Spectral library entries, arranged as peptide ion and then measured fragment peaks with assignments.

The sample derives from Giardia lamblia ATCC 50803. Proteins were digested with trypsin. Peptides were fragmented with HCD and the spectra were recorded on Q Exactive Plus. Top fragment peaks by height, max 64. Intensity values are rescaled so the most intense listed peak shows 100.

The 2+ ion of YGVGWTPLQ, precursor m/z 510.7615
	86.097(100) (imm. L/I)
	147.076(63) (y1)
	130.050(30) (y1-17)
	72.081(27) (imm. V)
	120.081(27)
	357.213(17) (y3)
	136.076(15) (imm. Y)
	183.149(14) (internal-PL-28)
	458.261(13) (y4)
	211.144(13) (internal-PL)
	129.102(10)
	84.045(10) (imm. Q-17)
	260.160(9) (y2)
	185.165(8)
	199.180(8)
	84.081(7)
	102.055(6)
	175.119(6)
	312.190(6) (internal-TPL)
	217.136(6)
	201.123(6)
	104.053(6)
	199.108(6) (internal-TP)
	535.267(6)
	101.071(6) (imm. Q)
	147.112(5)
	110.072(5)
	228.134(5)
	166.086(5)
	263.139(5)
	221.092(5) (b2)
	74.061(4) (imm. T)
	159.092(4) (imm. W)
	646.296(4) (b6-18)
	233.165(4)
	130.064(4)
	295.115(4)
	171.113(4) (internal-TP-28)
	297.130(4)
	472.324(4)
	173.129(4)
	187.071(3)
	689.406(3)
	244.111(3)
	130.086(3)
	141.065(3)
	99.045(3)
	123.081(3)
	159.077(3)
	758.460(3)
	464.196(3)
	807.496(3)
	71.069(3)
	362.743(3)
	157.134(3)
	461.217(3)
	115.087(3)
	295.151(3)
	227.175(3)
	143.118(3)
	585.412(2)
	169.086(2)
	213.159(2)
	267.118(2)
Estimated confidence: secure, 99%

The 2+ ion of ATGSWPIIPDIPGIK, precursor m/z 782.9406
	1062.656(100) (y10)
	739.436(78) (y7)
	414.271(54) (y4)
	485.216(34) (b5-18)
	120.081(33)
	159.092(29) (imm. W)
	230.113(29) (b3)
	211.144(24) (internal-PI)
	136.076(22)
	475.231(21) (a5)
	852.521(21) (y8)
	527.356(20) (y5)
	183.149(18) (internal-PI-28)
	457.220(15)
	299.136(14) (b4-18)
	129.102(14) (y1-18)
	324.228(14) (internal-PII)
	173.092(14) (b2)
	215.139(13)
	317.145(12) (b4)
	531.831(10) (y10^2)
	649.395(10) (internal-PIIPDI)
	147.112(10) (y1)
	212.102(10) (b3-18)
	201.123(9) (internal-DI-28)
	213.087(9) (internal-PD)
	467.208(9)
	243.134(9)
	175.119(8)
	110.071(8)
	314.149(8)
	853.514(8)
	885.337(8)
	216.098(8)
	984.404(7)
	197.129(4)
	326.172(4) (internal-IPD)
	226.118(4)
	313.129(4)
	272.124(4)
	155.081(4) (b2-18)
	130.065(4)
	414.183(4)
	229.118(4) (internal-DI)
	227.102(4)
	244.165(4)
	173.128(4)
	199.181(4)
	965.607(4) (y9)
	593.334(3) (internal-PDIPGI)
	143.118(3)
	502.244(3)
	1063.874(3)
	536.308(3) (internal-PIIPD)
	228.134(3)
	503.229(3) (b5)
	159.077(3) (internal-TG)
	1046.566(3)
	440.193(3)
	441.227(3)
	458.215(3)
	187.071(3)
	185.128(3)
	256.107(3)
Estimated confidence: secure, 99%

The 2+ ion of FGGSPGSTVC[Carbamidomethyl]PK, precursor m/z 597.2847
	143.082(100)
	86.097(86)
	120.081(75) (imm. F)
	115.087(75)
	845.419(60) (y8)
	129.102(44) (y1-18)
	423.213(42) (y8^2)
	866.389(33)
	175.119(32)
	84.081(31) (imm. K-17)
	205.097(30) (b2)
	110.072(29)
	981.417(28)
	147.113(26) (y1)
	718.373(25)
	1052.455(25)
	169.097(23)
	694.343(22)
	810.330(21)
	136.076(20)
	84.045(20)
	307.143(19)
	262.118(18) (b3)
	102.055(18)
	418.230(17)
	941.367(17)
	215.139(17)
	159.077(16)
	101.071(16)
	404.195(15) (y3)
	244.166(15) (y2)
	748.369(14) (y7)
	331.141(14) (b4-18)
	214.119(14)
	216.098(14)
	187.071(14)
	256.166(13)
	197.128(13)
	201.123(12)
	237.135(12)
	130.086(11) (y1-17)
	547.272(11)
	143.118(11)
	321.156(11) (a4)
	141.102(11)
	349.150(11) (b4)
	133.043(11) (imm. C(cam))
	202.082(11) (internal-GGS)
	720.359(10)
	141.066(10)
	591.314(10)
	403.231(10)
	288.203(10)
	516.313(9)
	173.128(9)
	631.344(9)
	177.102(9) (a2)
	171.077(9)
	347.193(9)
	695.308(8)
	145.061(8)
	416.207(8)
	933.470(8)
	258.144(8)
Estimated confidence: secure, 99%